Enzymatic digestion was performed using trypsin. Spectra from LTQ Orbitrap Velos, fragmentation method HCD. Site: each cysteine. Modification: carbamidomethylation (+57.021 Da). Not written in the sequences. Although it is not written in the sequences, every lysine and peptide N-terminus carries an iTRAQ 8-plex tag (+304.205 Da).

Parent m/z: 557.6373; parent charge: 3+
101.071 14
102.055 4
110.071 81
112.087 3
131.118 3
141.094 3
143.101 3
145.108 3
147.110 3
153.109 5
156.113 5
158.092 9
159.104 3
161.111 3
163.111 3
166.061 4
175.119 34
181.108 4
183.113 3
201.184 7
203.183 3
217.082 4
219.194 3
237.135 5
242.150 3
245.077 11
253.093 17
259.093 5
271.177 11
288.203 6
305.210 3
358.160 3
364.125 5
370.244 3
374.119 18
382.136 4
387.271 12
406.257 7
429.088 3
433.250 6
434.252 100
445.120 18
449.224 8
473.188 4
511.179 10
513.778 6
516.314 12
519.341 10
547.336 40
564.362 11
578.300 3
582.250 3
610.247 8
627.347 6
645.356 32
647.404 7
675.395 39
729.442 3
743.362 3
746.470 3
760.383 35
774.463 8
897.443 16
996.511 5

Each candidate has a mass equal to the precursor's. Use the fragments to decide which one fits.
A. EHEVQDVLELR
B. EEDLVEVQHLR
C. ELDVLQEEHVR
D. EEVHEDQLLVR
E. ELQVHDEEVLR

It's E: ELQVHDEEVLR.

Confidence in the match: confident
Fragment assignments: immonium Q (101.071); immonium E (102.055); immonium H (110.071); immonium R-NH3 (112.087); y1-NH3+ (158.092); y1+ (175.119); internal-DE-CO (217.082); internal-VH (237.135); internal-LQ (242.150); internal-DE (245.077); internal-HD (253.093); internal-EE (259.093); y2-NH3+ (271.177); y2+ (288.203); tag ion (305.210); internal-EEV (358.160); internal-HDE-H2O (364.125); y3-NH3+ (370.244); internal-DEE (374.119); internal-HDE (382.136); y3+ (387.271); a1+ (406.257); b1+ (434.252); y7++ (449.224); internal-DEEV (473.188); internal-HDEE (511.179); b6++ (513.778); y4+ (516.314); a2+ (519.341); b2+ (547.336); b7++ (578.300); y5-H2O+ (627.347); y5+ (645.356); a3+ (647.404); b3+ (675.395); y6-NH3+ (743.362); a4+ (746.470); y6+ (760.383); b4+ (774.463); y7+ (897.443); y8+ (996.511)